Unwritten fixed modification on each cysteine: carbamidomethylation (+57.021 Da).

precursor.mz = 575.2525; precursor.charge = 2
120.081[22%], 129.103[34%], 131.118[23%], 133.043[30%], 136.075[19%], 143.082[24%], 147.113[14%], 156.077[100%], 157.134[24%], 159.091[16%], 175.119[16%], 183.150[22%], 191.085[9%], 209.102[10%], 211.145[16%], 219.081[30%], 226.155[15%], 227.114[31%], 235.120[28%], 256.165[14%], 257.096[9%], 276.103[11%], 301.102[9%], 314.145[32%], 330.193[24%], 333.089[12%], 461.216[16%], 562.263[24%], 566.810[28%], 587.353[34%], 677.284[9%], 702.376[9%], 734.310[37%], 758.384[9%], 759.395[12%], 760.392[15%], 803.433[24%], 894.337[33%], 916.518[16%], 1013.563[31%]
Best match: AALCGDTFSAH
Chance of being right: 99%
Competing matches: none
Mods: only the fixed ones
Elemental formula: C48H72N14O17S
Monoisotopic mass: 1148.4921 Da
Explained intensity: 44%
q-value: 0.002
Measured neutral mass: 1148.490 Da
Termini: one end was not made by the enzyme
Ion assignments:
- imm F, 120.081
- imm C(cam), 133.043
- b2, 143.082
- y1, 156.077
- y2-H2O, 209.102
- y2, 227.114
- b3, 256.165
- y3, 314.145
- int CGD, 333.089
- y4, 461.216
- y5, 562.263
- y6, 677.284
- y7, 734.310
- y8, 894.337

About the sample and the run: Sample details: organism: Clostridium kluyveri-dominated enrichment culture; material: cell pellet; medium: mineral medium. The peptides come from proteins digested with trypsin. Instrument used: Q Exactive. Fragmentation used: HCD.